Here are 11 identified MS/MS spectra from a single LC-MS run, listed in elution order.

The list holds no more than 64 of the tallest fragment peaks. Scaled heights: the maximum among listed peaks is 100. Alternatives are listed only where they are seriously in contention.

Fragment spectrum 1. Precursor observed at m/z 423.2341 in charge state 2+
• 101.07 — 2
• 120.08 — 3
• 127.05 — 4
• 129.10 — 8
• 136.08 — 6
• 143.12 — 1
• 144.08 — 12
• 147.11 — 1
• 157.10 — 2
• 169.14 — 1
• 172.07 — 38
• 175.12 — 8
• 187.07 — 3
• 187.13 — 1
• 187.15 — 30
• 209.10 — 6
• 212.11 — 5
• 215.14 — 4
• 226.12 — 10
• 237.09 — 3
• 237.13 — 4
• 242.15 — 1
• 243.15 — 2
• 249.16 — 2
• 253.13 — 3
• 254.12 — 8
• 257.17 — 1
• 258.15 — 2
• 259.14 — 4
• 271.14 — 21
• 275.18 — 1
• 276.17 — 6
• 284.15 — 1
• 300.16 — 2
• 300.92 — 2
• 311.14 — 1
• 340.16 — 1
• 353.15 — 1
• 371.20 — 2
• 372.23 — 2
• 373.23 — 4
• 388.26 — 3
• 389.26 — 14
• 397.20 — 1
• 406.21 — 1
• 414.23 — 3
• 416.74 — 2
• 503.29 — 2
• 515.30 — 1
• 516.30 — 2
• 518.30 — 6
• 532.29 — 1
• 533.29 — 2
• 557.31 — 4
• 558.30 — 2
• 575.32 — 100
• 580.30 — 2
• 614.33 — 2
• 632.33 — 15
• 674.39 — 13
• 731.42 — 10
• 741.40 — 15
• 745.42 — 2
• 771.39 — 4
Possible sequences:
1. NGVGELTR | almost certain, 99%
Chemical formula: C34H60N12O13
Calculated mass: 844.4403 Da
Mass error: +15.8 ppm
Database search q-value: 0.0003
Protein's organism: Brochothrix thermosphacta
Residues the ladder does not order: none
Marked peaks:
m/z 129.10: int(GV-CO)
m/z 144.08: a2
m/z 157.10: int(GV)
m/z 172.07: b2
m/z 175.12: y1
m/z 187.07: int(GE)
m/z 187.15: int(LT-CO)
m/z 215.14: int(LT)
m/z 243.15: a3
m/z 253.13: b3-H2O
m/z 254.12: b3-NH3
m/z 259.14: y2-NH3
m/z 271.14: b3
m/z 276.17: y2
m/z 300.16: int(GEL)
m/z 311.14: b4-NH3
m/z 372.23: y3-NH3
m/z 389.26: y3
m/z 414.23: precursor-H2O 2+
m/z 518.30: y4
m/z 557.31: y5-H2O
m/z 558.30: y5-NH3
m/z 575.32: y5
m/z 674.39: y6
m/z 731.42: y7
Apparently also in the isolation window: VIEVEAGK, 2+, precursor 422.75. Ions: y1 147.11, y3 275.18, y5 503.29, y6 632.33, y7 745.42

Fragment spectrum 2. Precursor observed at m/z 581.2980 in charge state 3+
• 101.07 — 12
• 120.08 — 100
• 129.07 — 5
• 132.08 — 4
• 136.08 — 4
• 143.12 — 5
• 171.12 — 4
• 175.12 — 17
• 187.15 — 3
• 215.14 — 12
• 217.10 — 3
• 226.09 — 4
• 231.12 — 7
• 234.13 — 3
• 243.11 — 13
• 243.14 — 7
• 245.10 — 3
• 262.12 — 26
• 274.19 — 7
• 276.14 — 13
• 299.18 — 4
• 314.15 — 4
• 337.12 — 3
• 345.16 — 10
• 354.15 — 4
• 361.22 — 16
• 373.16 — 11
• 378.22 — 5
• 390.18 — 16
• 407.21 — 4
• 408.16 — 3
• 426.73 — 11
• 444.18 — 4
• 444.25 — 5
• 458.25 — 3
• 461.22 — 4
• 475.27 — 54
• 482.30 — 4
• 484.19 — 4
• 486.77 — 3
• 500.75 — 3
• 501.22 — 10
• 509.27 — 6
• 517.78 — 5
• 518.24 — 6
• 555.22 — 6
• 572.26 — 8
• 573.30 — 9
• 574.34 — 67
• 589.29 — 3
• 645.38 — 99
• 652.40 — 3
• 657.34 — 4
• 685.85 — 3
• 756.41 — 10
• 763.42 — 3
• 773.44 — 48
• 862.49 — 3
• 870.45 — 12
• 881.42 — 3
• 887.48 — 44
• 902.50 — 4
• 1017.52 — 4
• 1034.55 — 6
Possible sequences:
1. IEEGPADQSYGIHVAR | highly likely, 90%
Chemical formula: C75H116N22O26
Calculated mass: 1740.8431 Da
Mass error: +16.7 ppm
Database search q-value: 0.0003
Protein's organism: Brochothrix thermosphacta
Residues the ladder does not order: I1-E2, P5-A6, D7-Q8, S9-Y10, G11-A15
Marked peaks:
m/z 101.07: imm(Q)
m/z 136.08: imm(Y)
m/z 175.12: y1
m/z 215.14: a2
m/z 243.14: b2
m/z 573.30: y10 2+
m/z 652.40: y6
m/z 657.34: y12 2+
m/z 685.85: y13 2+
m/z 902.50: y8
Apparently also in the isolation window: GAFNQAVNSVR, 2+, precursor 581.81. Ions: b2 129.07, y2 274.19, b3 276.14, y3 361.22, b4 390.18, y4 475.27, y5 574.34, b6 589.29, y6 645.38, y7 773.44, y8 887.48, y9 1034.55

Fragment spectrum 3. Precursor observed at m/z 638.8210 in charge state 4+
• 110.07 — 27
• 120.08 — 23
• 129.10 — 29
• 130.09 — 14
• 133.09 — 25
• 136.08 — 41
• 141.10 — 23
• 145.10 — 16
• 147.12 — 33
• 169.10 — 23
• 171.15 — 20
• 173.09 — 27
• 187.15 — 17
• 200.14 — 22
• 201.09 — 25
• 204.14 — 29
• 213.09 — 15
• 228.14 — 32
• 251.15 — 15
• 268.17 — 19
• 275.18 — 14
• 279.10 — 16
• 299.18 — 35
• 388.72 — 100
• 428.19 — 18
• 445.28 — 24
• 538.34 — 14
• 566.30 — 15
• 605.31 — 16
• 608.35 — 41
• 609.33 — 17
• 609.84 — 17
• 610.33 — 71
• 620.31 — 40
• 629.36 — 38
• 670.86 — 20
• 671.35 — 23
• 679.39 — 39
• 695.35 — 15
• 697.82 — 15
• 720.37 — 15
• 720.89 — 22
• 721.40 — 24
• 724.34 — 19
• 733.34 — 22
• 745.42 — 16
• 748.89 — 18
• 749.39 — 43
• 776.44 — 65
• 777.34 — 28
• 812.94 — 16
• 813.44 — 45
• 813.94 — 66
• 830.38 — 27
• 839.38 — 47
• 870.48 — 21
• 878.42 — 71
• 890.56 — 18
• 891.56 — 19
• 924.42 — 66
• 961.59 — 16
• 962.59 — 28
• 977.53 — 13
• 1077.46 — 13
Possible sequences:
1. EFVGHGVGPTM[Oxidation]HEAPDVPAYGLAGK | highly likely, 90%
Chemical formula: C114H170N30O35S
Calculated mass: 2551.2166 Da
Mass error: +15.0 ppm
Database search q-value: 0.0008
Residues the ladder does not order: E1-E13, P15-D16, G21-L22
Marked peaks:
m/z 110.07: imm(H)
m/z 120.08: imm(F)
m/z 129.10: y1-H2O
m/z 130.09: y1-NH3
m/z 136.08: imm(Y)
m/z 147.12: y1
m/z 204.14: y2
m/z 268.17: int(VPA)
m/z 275.18: y3
m/z 299.18: int(GLAG)
m/z 388.72: y8 2+
m/z 445.28: y5
m/z 608.35: y6
m/z 679.39: y7
m/z 697.82: b13 2+
m/z 724.34: b14-H2O 2+
m/z 733.34: b14 2+
m/z 776.44: y8
m/z 830.38: b16-H2O 2+
m/z 839.38: b16 2+

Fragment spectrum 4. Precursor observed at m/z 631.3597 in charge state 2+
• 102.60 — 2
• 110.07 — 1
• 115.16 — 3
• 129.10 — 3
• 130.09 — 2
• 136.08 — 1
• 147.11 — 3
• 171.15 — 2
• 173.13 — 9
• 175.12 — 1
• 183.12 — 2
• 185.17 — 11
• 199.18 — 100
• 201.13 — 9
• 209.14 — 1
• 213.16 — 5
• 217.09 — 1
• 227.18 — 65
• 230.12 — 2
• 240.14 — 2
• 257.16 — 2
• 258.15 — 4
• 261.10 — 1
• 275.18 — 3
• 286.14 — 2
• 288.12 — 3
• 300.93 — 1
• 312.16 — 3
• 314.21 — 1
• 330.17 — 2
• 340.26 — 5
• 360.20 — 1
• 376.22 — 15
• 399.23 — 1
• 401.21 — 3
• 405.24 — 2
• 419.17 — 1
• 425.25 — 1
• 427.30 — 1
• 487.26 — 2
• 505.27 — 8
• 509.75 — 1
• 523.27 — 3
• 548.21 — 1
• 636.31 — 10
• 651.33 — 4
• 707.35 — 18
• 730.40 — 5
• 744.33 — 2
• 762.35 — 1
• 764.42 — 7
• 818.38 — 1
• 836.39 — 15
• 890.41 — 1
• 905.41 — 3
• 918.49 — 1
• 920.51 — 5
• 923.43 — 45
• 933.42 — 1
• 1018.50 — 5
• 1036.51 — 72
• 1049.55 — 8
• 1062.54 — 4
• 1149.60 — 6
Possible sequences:
1. LVEGVIQYANR | highly likely, 90%
Chemical formula: C56H92N16O17
Calculated mass: 1260.6826 Da
Mass error: +17.6 ppm
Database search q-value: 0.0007
Residues the ladder does not order: L1-V2, A9-N10
Marked peaks:
m/z 136.08: imm(Y)
m/z 175.12: y1
m/z 185.17: a2
m/z 213.16: b2
m/z 314.21: a3
m/z 360.20: y3
m/z 399.23: b4
m/z 523.27: y4
m/z 651.33: y5
m/z 764.42: y6
m/z 920.51: y8
m/z 1049.55: y9

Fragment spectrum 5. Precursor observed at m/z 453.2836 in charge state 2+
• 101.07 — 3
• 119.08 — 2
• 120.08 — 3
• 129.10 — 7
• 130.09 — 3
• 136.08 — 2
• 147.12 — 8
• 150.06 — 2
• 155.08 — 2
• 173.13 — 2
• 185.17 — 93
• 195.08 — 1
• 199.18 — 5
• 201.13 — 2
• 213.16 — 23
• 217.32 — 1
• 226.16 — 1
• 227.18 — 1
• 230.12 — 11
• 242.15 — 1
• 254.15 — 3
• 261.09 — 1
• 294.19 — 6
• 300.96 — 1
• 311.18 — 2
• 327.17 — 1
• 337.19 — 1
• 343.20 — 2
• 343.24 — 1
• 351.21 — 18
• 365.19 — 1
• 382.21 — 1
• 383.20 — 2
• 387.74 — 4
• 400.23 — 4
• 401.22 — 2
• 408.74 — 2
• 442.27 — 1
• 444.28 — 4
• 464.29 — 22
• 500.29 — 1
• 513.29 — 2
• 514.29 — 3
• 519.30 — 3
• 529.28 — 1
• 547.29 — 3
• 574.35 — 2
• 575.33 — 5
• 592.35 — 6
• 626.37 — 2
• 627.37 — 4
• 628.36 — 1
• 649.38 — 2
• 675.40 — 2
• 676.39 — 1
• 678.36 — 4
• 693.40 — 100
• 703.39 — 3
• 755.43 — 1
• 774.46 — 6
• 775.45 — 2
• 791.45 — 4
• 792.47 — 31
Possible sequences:
1. IVTQLGFK | almost certain, 99%
Chemical formula: C43H72N10O11
Calculated mass: 904.5382 Da
Mass error: +15.9 ppm
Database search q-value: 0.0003
Protein's organism: Brochothrix thermosphacta
Residues the ladder does not order: none
Marked peaks:
m/z 101.07: imm(Q)
m/z 120.08: imm(F)
m/z 129.10: y1-H2O
m/z 130.09: y1-NH3
m/z 147.12: y1
m/z 173.13: int(VT-CO)
m/z 185.17: a2
m/z 201.13: int(VT)
m/z 213.16: b2
m/z 230.12: int(TQ)
m/z 242.15: int(QL)
m/z 294.19: y2
m/z 343.20: int(TQL)
m/z 351.21: y3
m/z 387.74: y7-H2O 2+
m/z 442.27: b4
m/z 444.28: precursor-H2O 2+
m/z 464.29: y4
m/z 575.33: y5-NH3
m/z 592.35: y5
m/z 675.40: y6-H2O
m/z 693.40: y6
m/z 774.46: y7-H2O
m/z 792.47: y7

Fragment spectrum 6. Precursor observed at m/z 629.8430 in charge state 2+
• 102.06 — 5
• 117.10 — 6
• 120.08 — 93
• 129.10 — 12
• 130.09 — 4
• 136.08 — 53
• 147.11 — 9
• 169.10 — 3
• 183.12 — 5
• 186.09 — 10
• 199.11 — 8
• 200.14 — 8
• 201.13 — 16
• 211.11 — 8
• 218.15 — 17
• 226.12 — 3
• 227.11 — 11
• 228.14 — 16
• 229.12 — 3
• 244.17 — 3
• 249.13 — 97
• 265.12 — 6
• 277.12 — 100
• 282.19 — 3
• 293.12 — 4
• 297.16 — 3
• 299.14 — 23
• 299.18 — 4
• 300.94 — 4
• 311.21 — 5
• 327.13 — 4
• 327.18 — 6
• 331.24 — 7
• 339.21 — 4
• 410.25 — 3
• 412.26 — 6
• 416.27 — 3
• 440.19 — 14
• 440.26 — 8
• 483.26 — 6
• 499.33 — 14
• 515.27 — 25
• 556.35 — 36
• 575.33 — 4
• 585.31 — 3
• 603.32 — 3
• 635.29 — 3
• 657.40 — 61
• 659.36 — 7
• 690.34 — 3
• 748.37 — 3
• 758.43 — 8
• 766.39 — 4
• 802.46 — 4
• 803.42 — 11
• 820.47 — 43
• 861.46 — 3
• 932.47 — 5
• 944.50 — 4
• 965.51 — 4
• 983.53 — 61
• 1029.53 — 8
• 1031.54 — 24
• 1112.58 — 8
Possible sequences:
1. VQSWVNEAGLR | highly likely, 90%
Chemical formula: C55H87N17O17
Calculated mass: 1257.6466 Da
Mass error: +19.7 ppm
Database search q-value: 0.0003
Protein's organism: Brochothrix thermosphacta
Residues the ladder does not order: V1-Q2, N6-E7, A8-R11
Marked peaks:
m/z 102.06: imm(E)
m/z 200.14: a2
m/z 211.11: b2-NH3
m/z 228.14: b2
m/z 297.16: b3-H2O
m/z 416.27: y4
m/z 659.36: y6
m/z 758.43: y7
m/z 944.50: y8
m/z 1031.54: y9
Apparently also in the isolation window: EVPELDDELAK, 2+, precursor 629.32. Ions: y1 147.11, y2 218.15, b2 229.12, y3 331.24, y6 690.34, y7 803.42, y8 932.47, y9 1029.53

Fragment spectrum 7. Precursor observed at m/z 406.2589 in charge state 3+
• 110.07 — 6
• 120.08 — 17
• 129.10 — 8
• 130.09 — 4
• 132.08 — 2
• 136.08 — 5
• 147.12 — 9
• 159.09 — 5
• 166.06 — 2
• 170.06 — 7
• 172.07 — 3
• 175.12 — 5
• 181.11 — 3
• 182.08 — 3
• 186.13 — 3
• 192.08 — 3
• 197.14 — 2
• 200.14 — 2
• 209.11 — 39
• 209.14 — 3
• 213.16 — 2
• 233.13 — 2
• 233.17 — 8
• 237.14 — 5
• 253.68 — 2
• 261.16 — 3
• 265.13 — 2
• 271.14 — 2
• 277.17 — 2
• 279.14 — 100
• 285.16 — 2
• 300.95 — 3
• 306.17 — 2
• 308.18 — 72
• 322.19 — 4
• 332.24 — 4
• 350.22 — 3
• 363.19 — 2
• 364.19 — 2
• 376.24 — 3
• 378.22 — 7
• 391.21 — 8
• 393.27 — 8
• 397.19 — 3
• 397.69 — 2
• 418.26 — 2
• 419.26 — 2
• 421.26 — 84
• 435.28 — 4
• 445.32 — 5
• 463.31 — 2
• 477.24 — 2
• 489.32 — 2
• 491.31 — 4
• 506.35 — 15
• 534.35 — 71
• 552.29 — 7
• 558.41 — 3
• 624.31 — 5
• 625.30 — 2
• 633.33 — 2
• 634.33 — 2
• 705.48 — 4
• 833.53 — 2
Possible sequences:
1. VGNLQFIIGKK | highly likely, 90%
Chemical formula: C57H97N15O14
Calculated mass: 1215.7339 Da
Mass error: +17.2 ppm
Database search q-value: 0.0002
Protein's organism: Brochothrix thermosphacta
Residues the ladder does not order: V1-N3, I8-K10
Marked peaks:
m/z 120.08: imm(F)
m/z 129.10: a2
m/z 130.09: y1-NH3
m/z 147.12: y1
m/z 271.14: b3
m/z 445.32: y4
m/z 558.41: y5
m/z 705.48: y6
m/z 833.53: y7

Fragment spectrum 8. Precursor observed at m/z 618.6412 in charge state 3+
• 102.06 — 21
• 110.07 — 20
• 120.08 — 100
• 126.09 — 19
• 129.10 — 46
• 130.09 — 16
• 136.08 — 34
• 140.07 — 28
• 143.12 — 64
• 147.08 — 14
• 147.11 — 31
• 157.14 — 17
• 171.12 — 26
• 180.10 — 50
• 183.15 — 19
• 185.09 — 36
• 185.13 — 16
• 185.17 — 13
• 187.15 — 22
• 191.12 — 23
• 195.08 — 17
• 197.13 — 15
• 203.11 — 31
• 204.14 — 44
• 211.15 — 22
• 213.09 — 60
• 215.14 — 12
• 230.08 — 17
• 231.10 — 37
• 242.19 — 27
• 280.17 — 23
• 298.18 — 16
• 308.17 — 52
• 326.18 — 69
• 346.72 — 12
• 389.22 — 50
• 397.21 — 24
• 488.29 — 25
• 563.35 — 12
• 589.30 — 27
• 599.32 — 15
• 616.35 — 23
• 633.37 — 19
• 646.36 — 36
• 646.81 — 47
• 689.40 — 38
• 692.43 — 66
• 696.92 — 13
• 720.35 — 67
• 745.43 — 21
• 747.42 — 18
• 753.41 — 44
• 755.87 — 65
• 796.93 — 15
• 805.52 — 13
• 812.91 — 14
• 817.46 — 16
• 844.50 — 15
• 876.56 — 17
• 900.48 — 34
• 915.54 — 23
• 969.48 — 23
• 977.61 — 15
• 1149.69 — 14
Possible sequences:
1. ETIAFDNYFHQVGQGK | almost certain, 99%
Chemical formula: C84H120N22O26
Calculated mass: 1852.8744 Da
Mass error: +14.7 ppm
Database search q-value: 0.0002
Protein's organism: Brochothrix thermosphacta
Residues the ladder does not order: E1-T2, N7-Y8, G13-Q14
Marked peaks:
m/z 102.06: a1
m/z 110.07: imm(H)
m/z 120.08: imm(F)
m/z 129.10: y1-H2O
m/z 130.09: y1-NH3
m/z 136.08: imm(Y)
m/z 147.11: y1
m/z 157.14: int(IA-CO)
m/z 185.13: int(IA)
m/z 187.15: int(TI-CO)
m/z 197.13: int(TI-H2O)
m/z 203.11: a2
m/z 204.14: y2
m/z 213.09: b2-H2O
m/z 215.14: int(TI)
m/z 230.08: int(DN)
m/z 231.10: b2
m/z 326.18: b3-H2O
m/z 389.22: y4
m/z 397.21: b4-H2O
m/z 488.29: y5
m/z 589.30: y10 2+
m/z 599.32: y6-NH3
m/z 616.35: y6
m/z 646.81: y11 2+
m/z 720.35: y12 2+
m/z 753.41: y7
m/z 755.87: y13 2+
m/z 900.48: y8

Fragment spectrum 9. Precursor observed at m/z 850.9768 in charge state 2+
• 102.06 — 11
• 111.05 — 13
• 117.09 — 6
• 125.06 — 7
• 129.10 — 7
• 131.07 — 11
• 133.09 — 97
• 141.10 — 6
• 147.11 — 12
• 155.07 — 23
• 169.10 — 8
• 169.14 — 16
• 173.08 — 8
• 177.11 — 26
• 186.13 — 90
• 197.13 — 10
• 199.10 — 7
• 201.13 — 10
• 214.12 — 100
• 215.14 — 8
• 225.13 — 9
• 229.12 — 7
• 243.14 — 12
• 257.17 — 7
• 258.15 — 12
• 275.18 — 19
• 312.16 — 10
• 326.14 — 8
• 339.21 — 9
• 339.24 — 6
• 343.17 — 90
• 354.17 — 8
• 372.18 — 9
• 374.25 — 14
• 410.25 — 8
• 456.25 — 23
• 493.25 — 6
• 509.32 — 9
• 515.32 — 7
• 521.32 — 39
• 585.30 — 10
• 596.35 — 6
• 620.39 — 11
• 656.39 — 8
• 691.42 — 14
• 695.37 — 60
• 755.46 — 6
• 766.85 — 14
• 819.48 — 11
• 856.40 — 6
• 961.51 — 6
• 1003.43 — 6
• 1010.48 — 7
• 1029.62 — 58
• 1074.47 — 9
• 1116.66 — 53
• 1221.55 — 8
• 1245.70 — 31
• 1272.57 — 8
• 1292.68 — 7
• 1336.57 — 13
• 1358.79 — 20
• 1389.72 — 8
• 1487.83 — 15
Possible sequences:
1. NVELESPIQAVFVQK | almost certain, 99%
Chemical formula: C77H125N19O24
Calculated mass: 1699.9145 Da
Mass error: +14.4 ppm
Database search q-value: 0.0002
Protein's organism: Brochothrix thermosphacta
Residues the ladder does not order: N1-V2, P7-I8
Marked peaks:
m/z 102.06: imm(E)
m/z 129.10: y1-H2O
m/z 147.11: y1
m/z 186.13: a2
m/z 201.13: int(VE-CO)
m/z 214.12: b2
m/z 215.14: int(EL-CO)
m/z 225.13: int(EL-H2O)
m/z 229.12: int(VE)
m/z 243.14: int(EL)
m/z 257.17: y2-H2O
m/z 258.15: y2-NH3
m/z 275.18: y2
m/z 326.14: b3-NH3
m/z 339.21: int(PIQ)
m/z 343.17: b3
m/z 354.17: int(ELE-H2O)
m/z 372.18: int(ELE)
m/z 374.25: y3
m/z 410.25: y7 2+
m/z 456.25: b4
m/z 509.32: int(PIQAV)
m/z 515.32: y9 2+
m/z 521.32: y4
m/z 585.30: b5
m/z 620.39: y5
m/z 656.39: int(PIQAVF)
m/z 691.42: y6
m/z 819.48: y7
m/z 1029.62: y9
m/z 1116.66: y10
m/z 1245.70: y11
m/z 1358.79: y12
m/z 1487.83: y13
Apparently also in the isolation window: LGPVDFAM[Oxidation]YAESMGAK, 2+, precursor 851.91. Ions: y5 493.25, y8 856.40, y9 1003.43, b9 1010.48, y10 1074.47, y11 1221.55, y12 1336.57

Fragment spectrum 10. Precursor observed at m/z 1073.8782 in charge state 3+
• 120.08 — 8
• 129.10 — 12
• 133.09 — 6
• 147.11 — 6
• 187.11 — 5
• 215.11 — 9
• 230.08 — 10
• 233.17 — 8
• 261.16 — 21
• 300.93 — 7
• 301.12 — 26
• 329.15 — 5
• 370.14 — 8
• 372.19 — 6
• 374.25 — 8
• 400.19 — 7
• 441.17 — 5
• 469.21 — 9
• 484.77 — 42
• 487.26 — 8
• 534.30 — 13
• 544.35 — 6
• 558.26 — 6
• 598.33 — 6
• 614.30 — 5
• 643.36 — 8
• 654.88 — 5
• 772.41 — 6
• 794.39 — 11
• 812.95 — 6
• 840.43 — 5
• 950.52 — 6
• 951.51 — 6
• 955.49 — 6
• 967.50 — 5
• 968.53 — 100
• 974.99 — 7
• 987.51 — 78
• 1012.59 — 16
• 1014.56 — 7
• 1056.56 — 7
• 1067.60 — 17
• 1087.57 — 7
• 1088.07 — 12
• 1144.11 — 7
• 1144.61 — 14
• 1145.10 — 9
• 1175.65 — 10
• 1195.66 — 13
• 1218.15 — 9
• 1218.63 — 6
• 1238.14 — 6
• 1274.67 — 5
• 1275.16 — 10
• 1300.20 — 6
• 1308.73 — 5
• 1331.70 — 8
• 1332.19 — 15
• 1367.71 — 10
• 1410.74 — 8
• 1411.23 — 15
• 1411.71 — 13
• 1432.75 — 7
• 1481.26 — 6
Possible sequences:
1. VDGGASANNFLM[Oxidation]QFQSDLLQVPVERPENK | highly likely, 90%
Chemical formula: C139H219N39O47S
Calculated mass: 3218.5666 Da
Mass error: +14.3 ppm
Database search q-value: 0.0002
Protein's organism: Brochothrix thermosphacta
Residues the ladder does not order: V1-D2, S6-A7, N9-F10, M12-L18, P22-V23, P26-E27
Marked peaks:
m/z 120.08: imm(F)
m/z 129.10: y1-H2O
m/z 147.11: y1
m/z 187.11: a2
m/z 215.11: b2
m/z 230.08: int(DGG)
m/z 261.16: y2
m/z 301.12: int(DGGA)
m/z 329.15: b4
m/z 372.19: y3-H2O
m/z 400.19: b5
m/z 469.21: b6-H2O
m/z 484.77: y8 2+
m/z 487.26: y4
m/z 534.30: y9 2+
m/z 558.26: b7
m/z 598.33: y10 2+
m/z 643.36: y5
m/z 654.88: y11 2+
m/z 772.41: y6
m/z 950.52: y8-H2O
m/z 951.51: y8-NH3
m/z 968.53: y8
m/z 1067.60: y9
m/z 1087.57: y18 2+
m/z 1088.07: y18 2+ isotope
m/z 1144.11: y19 2+
m/z 1144.61: y19 2+ isotope
m/z 1195.66: y10
m/z 1274.67: y21 2+
m/z 1275.16: y21 2+ isotope
m/z 1331.70: y22 2+
Apparently also in the isolation window: LFPPYQGAPLMTEETLEKYPELEGILNK, 3+, precursor 1074.24. Ions: y3 374.25, y5 544.35, y9 1012.59, y10 1175.65

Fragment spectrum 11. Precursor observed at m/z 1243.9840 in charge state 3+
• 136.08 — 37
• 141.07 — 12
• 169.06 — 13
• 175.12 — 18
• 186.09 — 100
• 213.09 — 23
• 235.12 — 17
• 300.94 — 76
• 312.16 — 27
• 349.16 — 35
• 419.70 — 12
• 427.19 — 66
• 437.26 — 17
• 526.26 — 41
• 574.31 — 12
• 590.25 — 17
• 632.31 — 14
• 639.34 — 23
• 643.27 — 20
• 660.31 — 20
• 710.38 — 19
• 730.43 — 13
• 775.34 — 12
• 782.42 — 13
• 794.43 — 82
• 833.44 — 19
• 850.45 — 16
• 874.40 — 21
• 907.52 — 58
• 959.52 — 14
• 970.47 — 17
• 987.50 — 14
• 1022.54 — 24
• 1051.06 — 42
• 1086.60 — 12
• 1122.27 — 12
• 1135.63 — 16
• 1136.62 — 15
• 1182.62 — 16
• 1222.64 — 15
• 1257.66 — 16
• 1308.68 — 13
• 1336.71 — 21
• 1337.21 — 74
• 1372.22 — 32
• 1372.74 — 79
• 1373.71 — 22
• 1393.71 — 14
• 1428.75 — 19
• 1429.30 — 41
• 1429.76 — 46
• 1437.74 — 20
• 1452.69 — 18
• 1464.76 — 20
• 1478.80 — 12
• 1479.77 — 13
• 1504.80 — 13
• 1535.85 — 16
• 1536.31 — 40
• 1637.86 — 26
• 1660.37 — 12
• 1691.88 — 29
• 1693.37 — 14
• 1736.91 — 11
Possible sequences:
1. ANYPDVDVIAGTATAGIPHAAFIAEELDLPM[Oxidation]IYVR | highly likely, 90%
Chemical formula: C169H261N41O52S
Calculated mass: 3728.8760 Da
Mass error: +14.5 ppm
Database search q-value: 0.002
Protein's organism: Brochothrix thermosphacta
Residues the ladder does not order: A1-N2, P4-V6, G11-T12, A13-I17, P18-I23, P30-I32, Y33-V34
Marked peaks:
m/z 136.08: imm(Y)
m/z 169.06: b2-NH3
m/z 175.12: y1
m/z 186.09: b2
m/z 312.16: int(PDV)
m/z 349.16: b3
m/z 427.19: int(PDVD)
m/z 437.26: y3
m/z 632.31: a6
m/z 639.34: int(PDVDVI)
m/z 643.27: b6-NH3
m/z 660.31: b6
m/z 775.34: b7
m/z 794.43: y6
m/z 874.40: b8
m/z 907.52: y7
m/z 970.47: b9-NH3
m/z 987.50: b9
m/z 1022.54: y8
m/z 1051.06: y18 2+
m/z 1135.63: y9
m/z 1222.64: precursor-CH4SO 3+
m/z 1257.66: y23 2+
m/z 1336.71: y25 2+
m/z 1372.22: y26 2+
m/z 1372.74: y26 2+ isotope
m/z 1393.71: y11
m/z 1428.75: y27 2+
m/z 1464.76: y12

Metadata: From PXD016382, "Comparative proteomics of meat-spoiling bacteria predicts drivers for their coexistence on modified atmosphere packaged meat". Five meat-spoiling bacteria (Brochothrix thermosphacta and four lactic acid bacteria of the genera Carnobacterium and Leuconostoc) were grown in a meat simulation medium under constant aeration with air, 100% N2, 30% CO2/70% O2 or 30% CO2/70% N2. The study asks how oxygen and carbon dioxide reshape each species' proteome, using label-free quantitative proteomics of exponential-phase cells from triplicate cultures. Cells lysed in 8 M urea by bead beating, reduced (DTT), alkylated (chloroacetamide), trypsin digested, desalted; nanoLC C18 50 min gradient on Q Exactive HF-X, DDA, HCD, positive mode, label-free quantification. The protein sample was treated with trypsin for digestion. MS instrument: Q Exactive HF-X | fragmentation: HCD.